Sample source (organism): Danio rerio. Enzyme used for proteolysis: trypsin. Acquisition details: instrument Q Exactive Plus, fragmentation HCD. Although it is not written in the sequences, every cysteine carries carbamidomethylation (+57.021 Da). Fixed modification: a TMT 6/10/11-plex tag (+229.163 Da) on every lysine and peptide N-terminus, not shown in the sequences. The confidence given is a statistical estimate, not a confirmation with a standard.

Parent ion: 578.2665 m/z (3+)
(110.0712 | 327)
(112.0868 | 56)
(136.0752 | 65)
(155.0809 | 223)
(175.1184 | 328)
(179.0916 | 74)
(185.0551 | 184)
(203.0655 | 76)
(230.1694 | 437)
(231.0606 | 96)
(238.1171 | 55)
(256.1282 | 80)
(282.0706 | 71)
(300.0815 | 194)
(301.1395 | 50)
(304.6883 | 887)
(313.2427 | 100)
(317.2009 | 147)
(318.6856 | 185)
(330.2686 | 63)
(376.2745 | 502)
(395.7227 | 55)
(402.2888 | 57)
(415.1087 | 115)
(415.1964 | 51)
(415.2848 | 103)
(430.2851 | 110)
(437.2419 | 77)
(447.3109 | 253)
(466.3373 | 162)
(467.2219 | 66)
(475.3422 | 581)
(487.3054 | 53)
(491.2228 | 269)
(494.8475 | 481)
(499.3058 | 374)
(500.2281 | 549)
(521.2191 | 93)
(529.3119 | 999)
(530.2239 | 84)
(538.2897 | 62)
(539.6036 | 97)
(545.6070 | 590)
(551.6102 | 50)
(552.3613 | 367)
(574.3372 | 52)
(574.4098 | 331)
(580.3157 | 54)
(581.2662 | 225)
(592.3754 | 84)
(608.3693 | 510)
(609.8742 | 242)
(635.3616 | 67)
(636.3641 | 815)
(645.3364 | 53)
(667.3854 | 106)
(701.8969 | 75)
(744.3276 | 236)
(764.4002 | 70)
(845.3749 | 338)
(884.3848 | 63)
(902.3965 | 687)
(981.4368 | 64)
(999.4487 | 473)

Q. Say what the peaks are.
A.
110.0712: imm H
112.0868: imm R-NH3
136.0752: imm Y
155.0809: internal PG
175.1184: y1
230.1694: tag ion
238.1171: internal PGT-H2O
256.1282: internal PGT
317.2009: b1
318.6856: b4-H3PO4^2
395.7227: b6-H3PO4^2
402.2888: a2
430.2851: b2
467.2219: y3
491.2228: y8-H2O^2
499.3058: b3-H3PO4
500.2281: y8^2
545.6070: precursor-H3PO4^3
581.2662: y4
636.3641: b4-H3PO4
744.3276: y5
845.3749: y6
884.3848: y7-H2O
902.3965: y7
981.4368: y8-H2O
999.4487: y8

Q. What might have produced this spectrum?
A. SIS[Phospho]HPGTYNYER
Match confidence: very strong, 99%

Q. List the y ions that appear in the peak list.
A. y1, y3, y4, y5, y6, y7 and y8.

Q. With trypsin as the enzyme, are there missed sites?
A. No.

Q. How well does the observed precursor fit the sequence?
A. The deviation from the calculated m/z of 578.2680 is -2.5 ppm.